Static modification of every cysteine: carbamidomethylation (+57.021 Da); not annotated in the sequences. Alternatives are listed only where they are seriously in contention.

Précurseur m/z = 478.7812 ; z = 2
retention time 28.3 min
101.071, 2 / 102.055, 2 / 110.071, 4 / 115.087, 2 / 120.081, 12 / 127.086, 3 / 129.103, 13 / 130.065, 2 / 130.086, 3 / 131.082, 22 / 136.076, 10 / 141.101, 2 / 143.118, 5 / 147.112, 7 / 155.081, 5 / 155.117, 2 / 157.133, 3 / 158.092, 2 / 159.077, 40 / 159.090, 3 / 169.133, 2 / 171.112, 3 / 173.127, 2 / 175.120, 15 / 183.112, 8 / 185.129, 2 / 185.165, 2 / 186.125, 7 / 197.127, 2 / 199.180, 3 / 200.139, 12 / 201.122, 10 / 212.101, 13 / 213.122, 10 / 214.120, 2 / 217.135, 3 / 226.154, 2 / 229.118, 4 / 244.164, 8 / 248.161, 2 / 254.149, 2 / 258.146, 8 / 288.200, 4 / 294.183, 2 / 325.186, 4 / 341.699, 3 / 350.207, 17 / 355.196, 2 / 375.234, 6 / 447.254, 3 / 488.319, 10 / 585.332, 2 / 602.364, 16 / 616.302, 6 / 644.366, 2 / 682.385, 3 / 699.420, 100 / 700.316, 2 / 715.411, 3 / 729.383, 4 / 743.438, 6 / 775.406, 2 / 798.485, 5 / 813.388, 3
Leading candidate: SAVPNLSLR
Estimated confidence: 0.99
Monoisotopic mass: 955.5451 Da; Precursor error: +2.9 ppm; Share of listed intensity explained: 64%; Bond coverage: 7 of 8; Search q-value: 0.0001; Precursor neutral mass: 955.548 Da
Assigned peaks:
131.082	a(2)
143.118	int. AV-CO
158.092	y(1)-NH3
159.077	b(2)
169.133	int. VP-CO
171.112	int. AV
173.127	int. LS-CO
175.120	y(1)
183.112	int. LS-H2O
197.127	int. VP
201.122	int. LS
212.101	int. PN
258.146	b(3)
288.200	y(2)
325.186	int. PNL
341.699	y(6)-NH3^2
350.207	y(6)^2
355.196	b(4)
375.234	y(3)
488.319	y(4)
585.332	y(5)-NH3
602.364	y(5)
682.385	y(6)-NH3
699.420	y(6)
798.485	y(7)

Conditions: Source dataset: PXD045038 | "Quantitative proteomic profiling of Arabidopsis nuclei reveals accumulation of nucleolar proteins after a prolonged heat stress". Organism: Arabidopsis thaliana. Sample conditions: strain: Col-0; material: seedling nuclei; time: 15-day-old seedlings; medium: MS medium with 1% sucrose; extract: nuclear protein extract. Proteolysis: trypsin. Instrument: Q Exactive Plus.